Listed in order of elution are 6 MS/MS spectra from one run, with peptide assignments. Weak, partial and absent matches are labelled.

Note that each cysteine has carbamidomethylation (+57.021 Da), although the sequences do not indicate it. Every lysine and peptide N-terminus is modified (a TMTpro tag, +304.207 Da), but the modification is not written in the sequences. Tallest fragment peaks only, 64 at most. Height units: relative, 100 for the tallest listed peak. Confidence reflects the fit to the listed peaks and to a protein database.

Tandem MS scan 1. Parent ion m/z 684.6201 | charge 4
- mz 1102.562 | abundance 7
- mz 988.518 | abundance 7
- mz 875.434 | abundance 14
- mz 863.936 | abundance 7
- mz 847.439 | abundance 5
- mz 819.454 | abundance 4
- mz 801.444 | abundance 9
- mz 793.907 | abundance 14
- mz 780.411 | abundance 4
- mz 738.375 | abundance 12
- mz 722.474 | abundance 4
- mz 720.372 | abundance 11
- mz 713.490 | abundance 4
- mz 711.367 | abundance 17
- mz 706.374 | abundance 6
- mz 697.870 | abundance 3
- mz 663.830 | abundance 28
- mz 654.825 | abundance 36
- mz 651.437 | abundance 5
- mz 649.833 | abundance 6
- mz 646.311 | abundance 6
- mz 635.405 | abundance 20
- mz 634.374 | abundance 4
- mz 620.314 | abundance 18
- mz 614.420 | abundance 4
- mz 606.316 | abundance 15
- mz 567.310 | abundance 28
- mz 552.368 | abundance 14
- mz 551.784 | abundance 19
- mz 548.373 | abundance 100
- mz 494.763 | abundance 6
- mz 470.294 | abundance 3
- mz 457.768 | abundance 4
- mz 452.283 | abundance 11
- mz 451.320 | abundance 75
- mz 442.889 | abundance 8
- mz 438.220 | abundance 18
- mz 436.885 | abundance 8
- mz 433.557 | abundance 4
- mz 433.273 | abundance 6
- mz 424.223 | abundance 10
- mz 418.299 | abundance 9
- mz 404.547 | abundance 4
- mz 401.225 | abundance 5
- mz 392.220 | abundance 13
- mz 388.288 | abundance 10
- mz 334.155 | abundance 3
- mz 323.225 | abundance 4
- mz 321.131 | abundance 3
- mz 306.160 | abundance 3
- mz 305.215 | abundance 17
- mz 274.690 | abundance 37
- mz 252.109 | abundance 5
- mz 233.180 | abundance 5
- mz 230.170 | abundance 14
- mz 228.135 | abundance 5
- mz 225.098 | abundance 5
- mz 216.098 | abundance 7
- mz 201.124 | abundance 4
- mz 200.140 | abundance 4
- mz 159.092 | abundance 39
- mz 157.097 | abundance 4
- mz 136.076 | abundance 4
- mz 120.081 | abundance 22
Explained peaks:
ion	m/z
y1 +K	451.32
y2 +P	548.37
y2(2+)	274.69
y3 +S	635.41
b1 +F	452.28
b2 +N[+0.9840]	567.31
b5 +GGG	738.38
b6 +H	875.43
b6(2+)	438.22
b7 +I	988.52
b7(2+)	494.76
b8 +N	1102.56
b8(2+)	551.78
b9(2+) +H	620.31
b10(2+) +S	663.83
b10(3+)	442.89
b11(2+) +I	720.37
b12(2+) +F	793.91
b3-H2O	606.32
b10-H2O(2+)	654.83
b11-H2O(2+)	711.37
a6	847.44
int IN-CO	200.14
int SI	201.12
int TN	216.10
int HS	225.10
int IN	228.14
int NH	252.11
int FW-CO	306.16
int FW	334.16
imm F	120.08
imm W	159.09
intact tag	305.22
Assignment: FN[+0.9840]GGGHINHSIFWTNLSPK
Estimated confidence: 99%
Protein's organism: Rattus norvegicus

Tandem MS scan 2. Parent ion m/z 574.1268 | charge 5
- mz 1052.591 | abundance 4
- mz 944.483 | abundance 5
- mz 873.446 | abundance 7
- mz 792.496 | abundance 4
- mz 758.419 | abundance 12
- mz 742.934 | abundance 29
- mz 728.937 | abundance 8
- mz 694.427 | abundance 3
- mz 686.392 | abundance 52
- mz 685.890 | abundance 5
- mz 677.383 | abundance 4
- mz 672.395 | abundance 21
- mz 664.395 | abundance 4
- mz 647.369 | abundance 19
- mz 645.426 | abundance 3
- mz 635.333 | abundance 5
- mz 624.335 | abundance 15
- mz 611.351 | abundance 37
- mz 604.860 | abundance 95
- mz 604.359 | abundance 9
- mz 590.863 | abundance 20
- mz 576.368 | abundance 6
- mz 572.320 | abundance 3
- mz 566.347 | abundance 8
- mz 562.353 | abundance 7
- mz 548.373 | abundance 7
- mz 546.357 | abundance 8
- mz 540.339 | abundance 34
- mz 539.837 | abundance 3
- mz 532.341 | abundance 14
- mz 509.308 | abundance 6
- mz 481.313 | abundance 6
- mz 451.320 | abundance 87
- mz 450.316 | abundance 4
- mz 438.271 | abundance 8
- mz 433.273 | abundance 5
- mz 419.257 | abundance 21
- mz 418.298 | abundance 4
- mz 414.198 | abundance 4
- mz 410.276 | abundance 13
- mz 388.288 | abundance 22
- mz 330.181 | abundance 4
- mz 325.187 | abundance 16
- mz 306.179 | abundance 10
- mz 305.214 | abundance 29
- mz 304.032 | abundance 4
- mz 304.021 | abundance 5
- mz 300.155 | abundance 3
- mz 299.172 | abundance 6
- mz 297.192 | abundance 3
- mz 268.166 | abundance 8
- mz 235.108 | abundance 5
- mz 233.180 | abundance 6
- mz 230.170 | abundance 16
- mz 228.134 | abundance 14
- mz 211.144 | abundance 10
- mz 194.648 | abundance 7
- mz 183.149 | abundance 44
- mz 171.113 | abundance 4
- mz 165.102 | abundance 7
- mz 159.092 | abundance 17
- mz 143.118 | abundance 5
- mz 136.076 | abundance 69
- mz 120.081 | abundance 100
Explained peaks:
ion	m/z
y1 +K	451.32
y2 +C	611.35
y2(2+)	306.18
y3 +F	758.42
y4 +D	873.45
y5 +A	944.48
b1 +N	419.26
b2 +L	532.34
b3 +D	647.37
b4(2+) +K	540.34
b5(2+) +E	604.86
b6(2+) +Y	686.39
b7(2+) +L	742.93
b6-H2O(2+)	677.38
int IG-CO	143.12
int IG	171.11
int LP-CO	183.15
int LP	211.14
int IGG	228.13
int PIG	268.17
int GGLA	299.17
int LAD	300.16
int PIGG	325.19
int PIGGL	438.27
int PIGGLA	509.31
int KE	562.35
imm F	120.08
imm Y	136.08
intact tag	305.21
Assignment: NLDKEYLPIGGLADFCK at M+1
Estimated confidence: 99%

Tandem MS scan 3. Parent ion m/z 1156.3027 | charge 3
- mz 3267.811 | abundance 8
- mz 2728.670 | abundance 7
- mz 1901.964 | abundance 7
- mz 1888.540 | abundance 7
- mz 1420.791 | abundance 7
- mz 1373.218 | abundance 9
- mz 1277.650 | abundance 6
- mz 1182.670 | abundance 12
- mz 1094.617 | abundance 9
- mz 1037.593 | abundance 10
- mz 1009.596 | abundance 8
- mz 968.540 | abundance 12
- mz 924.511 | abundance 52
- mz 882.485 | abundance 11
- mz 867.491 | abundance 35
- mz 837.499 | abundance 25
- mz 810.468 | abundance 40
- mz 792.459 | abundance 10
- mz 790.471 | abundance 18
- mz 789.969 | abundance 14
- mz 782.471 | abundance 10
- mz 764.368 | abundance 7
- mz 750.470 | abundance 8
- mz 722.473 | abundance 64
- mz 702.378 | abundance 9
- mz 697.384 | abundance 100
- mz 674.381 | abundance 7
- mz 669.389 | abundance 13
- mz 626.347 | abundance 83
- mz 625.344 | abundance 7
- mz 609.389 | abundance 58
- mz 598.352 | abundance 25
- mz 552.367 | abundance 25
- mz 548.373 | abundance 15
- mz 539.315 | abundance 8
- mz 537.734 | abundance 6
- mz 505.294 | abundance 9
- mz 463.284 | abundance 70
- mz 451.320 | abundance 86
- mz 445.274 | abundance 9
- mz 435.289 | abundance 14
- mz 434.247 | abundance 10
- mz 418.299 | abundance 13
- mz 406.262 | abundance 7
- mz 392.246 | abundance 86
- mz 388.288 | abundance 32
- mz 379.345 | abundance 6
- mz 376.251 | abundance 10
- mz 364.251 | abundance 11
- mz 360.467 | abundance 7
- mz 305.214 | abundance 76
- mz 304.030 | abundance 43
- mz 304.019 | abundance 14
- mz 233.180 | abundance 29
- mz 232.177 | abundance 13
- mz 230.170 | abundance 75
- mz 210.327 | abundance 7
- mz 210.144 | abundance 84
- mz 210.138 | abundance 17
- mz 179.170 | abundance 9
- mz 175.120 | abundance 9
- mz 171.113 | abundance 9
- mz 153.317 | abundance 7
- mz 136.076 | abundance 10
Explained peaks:
ion	m/z
y1 +K	451.32
y2 +T	552.37
y3 +G	609.39
y4 +L	722.47
y5 +D	837.50
y6 +M	968.54
y8 +TL	1182.67
y22(2+)	1420.79
b1 +S	392.25
b2 +A	463.28
b3 +Y	626.35
b4 +A	697.38
b5 +L	810.47
b6 +G	867.49
b7 +G	924.51
b8 +L	1037.59
b9 +G	1094.62
b2-H2O	445.27
b5-H2O	792.46
a1	364.25
a2	435.29
a3	598.35
a4	669.39
a5	782.47
a8	1009.60
int LG	171.11
imm Y	136.08
intact tag	305.21
Assignment: SAYALGGLGSGICPNKETLMDLGTK at M+1
Estimated confidence: 98%
Protein's organism: Rattus norvegicus

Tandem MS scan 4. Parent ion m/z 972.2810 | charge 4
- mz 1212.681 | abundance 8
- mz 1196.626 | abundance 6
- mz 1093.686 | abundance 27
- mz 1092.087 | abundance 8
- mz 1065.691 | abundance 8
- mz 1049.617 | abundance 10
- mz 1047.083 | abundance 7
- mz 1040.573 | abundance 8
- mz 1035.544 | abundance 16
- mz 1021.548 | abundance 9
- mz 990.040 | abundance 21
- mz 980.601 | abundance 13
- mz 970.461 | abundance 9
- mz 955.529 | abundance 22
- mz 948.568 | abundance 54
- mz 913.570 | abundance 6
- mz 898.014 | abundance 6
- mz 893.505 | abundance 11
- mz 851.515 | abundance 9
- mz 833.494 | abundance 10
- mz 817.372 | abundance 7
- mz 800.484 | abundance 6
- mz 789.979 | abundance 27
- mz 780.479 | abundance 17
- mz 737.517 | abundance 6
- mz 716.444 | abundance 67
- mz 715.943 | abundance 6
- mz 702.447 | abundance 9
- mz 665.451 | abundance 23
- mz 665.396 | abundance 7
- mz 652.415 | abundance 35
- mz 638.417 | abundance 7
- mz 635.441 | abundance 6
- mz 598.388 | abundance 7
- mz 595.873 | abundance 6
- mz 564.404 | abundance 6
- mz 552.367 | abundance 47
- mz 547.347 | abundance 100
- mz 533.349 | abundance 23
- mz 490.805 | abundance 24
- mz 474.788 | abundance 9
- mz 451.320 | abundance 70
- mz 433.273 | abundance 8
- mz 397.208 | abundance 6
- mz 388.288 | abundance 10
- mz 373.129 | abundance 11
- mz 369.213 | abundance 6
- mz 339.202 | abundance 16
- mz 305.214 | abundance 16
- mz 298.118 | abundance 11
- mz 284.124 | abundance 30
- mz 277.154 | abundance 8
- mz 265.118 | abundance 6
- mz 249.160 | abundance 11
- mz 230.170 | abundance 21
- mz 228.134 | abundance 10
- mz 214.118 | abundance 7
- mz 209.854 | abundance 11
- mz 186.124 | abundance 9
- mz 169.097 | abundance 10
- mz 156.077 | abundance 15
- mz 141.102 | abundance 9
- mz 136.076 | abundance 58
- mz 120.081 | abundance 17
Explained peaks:
ion	m/z
y1 +K	451.32
y2 +T	552.37
y3 +L	665.45
y4 +D	780.48
y5 +A	851.52
y6 +P	948.57
y6(2+)	474.79
y7 +T	1049.62
y8 +Y	1212.68
b1 +K	737.52
b3 +EN	980.60
b3(2+)	490.81
b4 +I	1093.69
b4(2+)	547.35
b5(2+) +P	595.87
b6(2+) +L	652.42
b7(2+) +Q	716.44
b8(2+) +F	789.98
b9(2+) +S	833.49
b10(2+) +E	898.01
b11(2+) +D	955.53
b12(2+) +C	1035.54
b13(2+) +L	1092.09
a4	1065.69
int PA-CO	141.10
int PA	169.10
int NV-CO	186.12
int NV	214.12
int NI	228.13
int LY-CO	249.16
int YT	265.12
int LY	277.15
int PAD	284.12
int PLQ	339.20
int PADL	397.21
imm F	120.08
imm Y	136.08
intact tag	305.21
Assignment: KENIPLQFSEDCLYLNVYTPADLTK at M+2
Estimated confidence: 95%

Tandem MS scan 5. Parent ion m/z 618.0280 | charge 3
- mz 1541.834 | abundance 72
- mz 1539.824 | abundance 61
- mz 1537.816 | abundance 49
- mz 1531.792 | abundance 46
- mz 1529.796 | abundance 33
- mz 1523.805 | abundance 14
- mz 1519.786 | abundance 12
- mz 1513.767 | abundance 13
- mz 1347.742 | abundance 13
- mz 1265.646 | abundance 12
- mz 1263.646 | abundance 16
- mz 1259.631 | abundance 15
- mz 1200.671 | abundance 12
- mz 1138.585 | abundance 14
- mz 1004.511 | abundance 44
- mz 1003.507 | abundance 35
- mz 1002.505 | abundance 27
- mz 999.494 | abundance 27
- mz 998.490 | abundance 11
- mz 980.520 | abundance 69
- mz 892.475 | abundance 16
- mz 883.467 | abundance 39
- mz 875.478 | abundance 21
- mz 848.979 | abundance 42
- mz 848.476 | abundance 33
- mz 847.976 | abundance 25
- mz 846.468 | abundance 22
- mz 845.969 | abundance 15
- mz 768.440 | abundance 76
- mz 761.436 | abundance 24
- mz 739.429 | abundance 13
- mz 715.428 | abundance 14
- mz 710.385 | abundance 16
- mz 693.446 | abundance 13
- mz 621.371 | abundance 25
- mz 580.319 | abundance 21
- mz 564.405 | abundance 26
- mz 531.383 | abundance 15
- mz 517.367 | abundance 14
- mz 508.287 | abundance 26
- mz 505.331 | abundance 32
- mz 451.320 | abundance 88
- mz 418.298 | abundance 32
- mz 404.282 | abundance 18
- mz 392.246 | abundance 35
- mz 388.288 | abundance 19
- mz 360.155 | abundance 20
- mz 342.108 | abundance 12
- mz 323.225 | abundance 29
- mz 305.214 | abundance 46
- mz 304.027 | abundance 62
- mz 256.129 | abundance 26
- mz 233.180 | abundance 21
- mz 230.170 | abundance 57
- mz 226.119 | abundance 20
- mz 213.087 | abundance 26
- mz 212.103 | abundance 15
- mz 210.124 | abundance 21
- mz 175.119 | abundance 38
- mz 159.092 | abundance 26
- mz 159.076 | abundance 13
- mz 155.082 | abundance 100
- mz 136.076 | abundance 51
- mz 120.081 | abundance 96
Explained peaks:
ion	m/z
y1 +K	451.32
y2 +L	564.41
y3 +E	693.45
y8	1200.67
y9 +F	1347.74
b1 +S	392.25
b2 +I	505.33
b4 +FS	739.43
imm F	120.08
intact tag	305.21
Assignment: SIFSAVLDELK with a sodium ion in place of a proton (+21.982 Da); the site is not settled
Estimated confidence: 75%

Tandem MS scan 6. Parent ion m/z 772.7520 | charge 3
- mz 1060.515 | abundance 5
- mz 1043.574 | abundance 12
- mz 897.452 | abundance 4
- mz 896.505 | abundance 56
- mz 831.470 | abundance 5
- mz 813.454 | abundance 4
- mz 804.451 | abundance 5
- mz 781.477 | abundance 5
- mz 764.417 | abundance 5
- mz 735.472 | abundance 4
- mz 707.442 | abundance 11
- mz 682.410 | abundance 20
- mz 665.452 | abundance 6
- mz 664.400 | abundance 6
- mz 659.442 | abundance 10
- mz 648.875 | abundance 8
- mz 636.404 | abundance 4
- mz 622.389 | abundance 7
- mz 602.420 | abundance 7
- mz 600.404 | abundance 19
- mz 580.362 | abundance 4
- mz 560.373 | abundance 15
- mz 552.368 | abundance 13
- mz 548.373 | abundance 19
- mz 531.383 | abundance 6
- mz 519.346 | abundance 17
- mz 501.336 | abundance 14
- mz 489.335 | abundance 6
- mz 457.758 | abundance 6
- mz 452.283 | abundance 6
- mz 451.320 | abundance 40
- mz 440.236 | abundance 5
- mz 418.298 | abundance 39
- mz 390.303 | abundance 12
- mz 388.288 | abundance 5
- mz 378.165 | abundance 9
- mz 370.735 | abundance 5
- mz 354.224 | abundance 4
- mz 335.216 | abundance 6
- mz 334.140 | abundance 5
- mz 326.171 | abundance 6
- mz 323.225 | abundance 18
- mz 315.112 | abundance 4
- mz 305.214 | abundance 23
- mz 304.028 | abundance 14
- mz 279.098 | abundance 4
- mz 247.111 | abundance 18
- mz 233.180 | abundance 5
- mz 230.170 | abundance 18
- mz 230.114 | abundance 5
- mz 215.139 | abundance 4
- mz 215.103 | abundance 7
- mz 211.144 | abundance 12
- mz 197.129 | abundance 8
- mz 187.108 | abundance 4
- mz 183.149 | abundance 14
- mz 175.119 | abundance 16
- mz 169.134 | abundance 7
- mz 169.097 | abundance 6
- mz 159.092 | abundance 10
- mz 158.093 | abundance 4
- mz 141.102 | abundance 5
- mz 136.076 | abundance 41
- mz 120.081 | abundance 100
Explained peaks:
ion	m/z
y1 +K	451.32
y2 +T	552.37
y3 +I	665.45
b2 +PV	501.34
b3 +V	600.40
b5 +CA	831.47
b5-H2O	813.45
intact tag	305.21
Assignment: PVVCATQMLESMITK
Estimated confidence: 55%

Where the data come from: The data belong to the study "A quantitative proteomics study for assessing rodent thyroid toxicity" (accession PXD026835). Material from Rattus norvegicus was analysed. Conditions of this sample: strain: Wistar (RjHan:WI), male; material: liver; fraction: 1. Enzyme used for proteolysis: trypsin. Note that the data were acquired on Q Exactive HF with HCD fragmentation.